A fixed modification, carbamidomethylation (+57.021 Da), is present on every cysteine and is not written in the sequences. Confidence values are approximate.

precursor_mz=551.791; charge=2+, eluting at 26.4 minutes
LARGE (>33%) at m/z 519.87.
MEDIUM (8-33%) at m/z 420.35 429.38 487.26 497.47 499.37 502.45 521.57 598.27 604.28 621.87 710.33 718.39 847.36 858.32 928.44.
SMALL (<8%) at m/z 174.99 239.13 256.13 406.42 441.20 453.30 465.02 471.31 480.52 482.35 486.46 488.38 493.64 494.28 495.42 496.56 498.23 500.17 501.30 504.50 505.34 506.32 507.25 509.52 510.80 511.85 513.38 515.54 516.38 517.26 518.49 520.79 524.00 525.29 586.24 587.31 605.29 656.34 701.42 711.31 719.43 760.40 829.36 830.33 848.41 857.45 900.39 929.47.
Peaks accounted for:
y4	507.25
y5	604.28
y6	718.39
y7	847.36
y8^2+	502.45
b2	256.13
b4	499.37
b6	710.33
b7	857.45
b7^2+	429.38
b8	928.44
y5-H2O	586.24
b2-NH3	239.13
b7-H2O^2+	420.35
b4 isotope	500.17
y5 isotope	605.29
b6 isotope	711.31
y6 isotope	719.43
y7 isotope	848.41
b8 isotope	929.47
Assignment: VRENPNFAR
Confidence: confident
Alternatives: none
Modified residues: none | Calculated monoisotopic mass: 1101.5679 Da | Backbone bonds with an ion: 8 of 8 | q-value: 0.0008 | From protein: Thioredoxin (trxA, Q600Q8) | Position in protein: 60-68 | Taxon: Mesomycoplasma hyopneumoniae | Peptide ends: one end was not made by the enzyme

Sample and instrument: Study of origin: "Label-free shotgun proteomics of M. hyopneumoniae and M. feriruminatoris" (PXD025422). The study's record names Mesomycoplasma hyopneumoniae 232 and Mycoplasma feriruminatoris. The sample: strain: 232; material: cells; medium: Hayflick medium without glucose with 0.5% sodium pyruvate; time: 48 h growth. Digestion: trypsin. The instrument was LTQ Orbitrap Velos, and the fragmentation method was CID. Fragment masses are of low resolution, good to about 0.5 m/z.